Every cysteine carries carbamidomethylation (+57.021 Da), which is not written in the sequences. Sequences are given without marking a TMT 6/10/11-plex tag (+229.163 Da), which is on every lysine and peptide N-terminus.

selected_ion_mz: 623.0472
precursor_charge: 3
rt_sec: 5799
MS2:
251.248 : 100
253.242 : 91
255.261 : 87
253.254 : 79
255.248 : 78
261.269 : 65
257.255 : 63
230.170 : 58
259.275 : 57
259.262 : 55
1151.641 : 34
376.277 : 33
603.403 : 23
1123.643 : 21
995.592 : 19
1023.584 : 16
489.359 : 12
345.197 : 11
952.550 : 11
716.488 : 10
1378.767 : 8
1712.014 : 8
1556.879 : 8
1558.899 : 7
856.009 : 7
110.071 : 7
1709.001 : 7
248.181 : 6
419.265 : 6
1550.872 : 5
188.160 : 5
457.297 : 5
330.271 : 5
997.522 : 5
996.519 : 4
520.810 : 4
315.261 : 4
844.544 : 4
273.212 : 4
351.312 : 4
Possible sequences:
1) DKYSAQINLK, 99%
Theoretical neutral mass: 1866.1183 Da; Share of listed intensity explained: 23%; From protein: Vitellogenin domain-containing protein (MGAL_10B060088, A0A8B6F476); Residues: 2747-2756; Stretches of unproven order: K2-S4
Ions assigned:
y1: 376.277
y2: 489.359
y3: 603.403
y4: 716.488
y5: 844.544
b1: 345.197
b4: 952.550
b5: 1023.584
b6: 1151.641
b8: 1378.767
a5: 995.592
intact tag: 230.170

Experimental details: Source organism: Mytilus galloprovincialis. Protein extraction, acetone precipitation, TCEP reduction, iodoacetamide alkylation, trypsin digestion, TMT10plex labelling, multiplexing and pre-fractionation into 8 fractions; LC-ESI-MS/MS on an LTQ Orbitrap Elite. Cleaved with trypsin. Mass spectrometer used: LTQ Orbitrap Elite.